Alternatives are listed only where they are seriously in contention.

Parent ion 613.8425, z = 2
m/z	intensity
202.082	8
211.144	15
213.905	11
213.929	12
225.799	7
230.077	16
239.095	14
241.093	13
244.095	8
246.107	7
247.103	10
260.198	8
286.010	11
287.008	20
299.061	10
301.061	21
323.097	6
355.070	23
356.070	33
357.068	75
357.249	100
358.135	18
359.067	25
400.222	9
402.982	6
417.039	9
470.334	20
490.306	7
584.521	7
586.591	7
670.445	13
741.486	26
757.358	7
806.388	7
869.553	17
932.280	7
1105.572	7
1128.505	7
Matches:
- NDQQAK[Lactyl]IPLK [75%]
Measured neutral mass: 1225.670 Da
Peak identities: {"202.082": "a2", "230.077": "b2", "260.198": "y2", "357.249": "y3", "358.135": "b3", "400.222": "internal QAK[Lactyl]", "470.334": "y4", "670.445": "y5", "741.486": "y6", "869.553": "y7"}

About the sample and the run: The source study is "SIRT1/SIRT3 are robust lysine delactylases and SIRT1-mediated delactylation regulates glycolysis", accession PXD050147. Organism of origin: Homo sapiens. Experimental condition: strain: HepG2; material: cells; health: hepatoblastoma; genotype: SIRT1 knockout; extract: lysine lactylation peptide enrichment (pan anti-Kla). The peptides come from proteins digested with trypsin. Acquisition details: instrument Q Exactive HF, fragmentation HCD.